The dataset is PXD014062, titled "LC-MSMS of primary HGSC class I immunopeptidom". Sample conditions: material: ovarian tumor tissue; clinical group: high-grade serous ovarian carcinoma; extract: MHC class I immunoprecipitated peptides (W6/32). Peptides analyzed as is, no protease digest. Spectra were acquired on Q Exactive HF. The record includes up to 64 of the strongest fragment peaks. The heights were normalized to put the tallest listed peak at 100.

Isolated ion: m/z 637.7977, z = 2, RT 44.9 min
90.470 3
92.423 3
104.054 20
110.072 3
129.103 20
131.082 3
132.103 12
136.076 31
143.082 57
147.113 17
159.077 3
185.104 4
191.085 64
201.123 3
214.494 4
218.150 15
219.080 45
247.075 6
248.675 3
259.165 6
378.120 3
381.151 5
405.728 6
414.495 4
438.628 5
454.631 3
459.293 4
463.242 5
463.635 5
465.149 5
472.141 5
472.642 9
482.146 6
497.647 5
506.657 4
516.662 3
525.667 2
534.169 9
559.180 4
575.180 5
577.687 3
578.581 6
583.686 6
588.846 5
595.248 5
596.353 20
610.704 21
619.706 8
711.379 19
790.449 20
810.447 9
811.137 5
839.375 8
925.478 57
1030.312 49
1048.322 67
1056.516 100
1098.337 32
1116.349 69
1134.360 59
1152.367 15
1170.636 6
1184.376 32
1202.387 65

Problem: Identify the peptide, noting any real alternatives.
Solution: SMMDVDHQIAK, near certain, 99%

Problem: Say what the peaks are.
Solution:
imm M 104.05
imm H 110.07
y1-H2O 129.10
y1 147.11
a2 191.09
y2-NH3 201.12
y2 218.15
b2 219.08
internal DHQ 381.15
y7++ 405.73
y4 459.29
y8++ 463.24
b4 465.15
y5 596.35
y6 711.38
y7 810.45
y8 925.48
y9 1056.52

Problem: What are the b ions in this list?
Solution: b2 and b4.

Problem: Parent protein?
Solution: T-complex protein 1 subunit epsilon (CCT5, P48643), residues 79 to 89.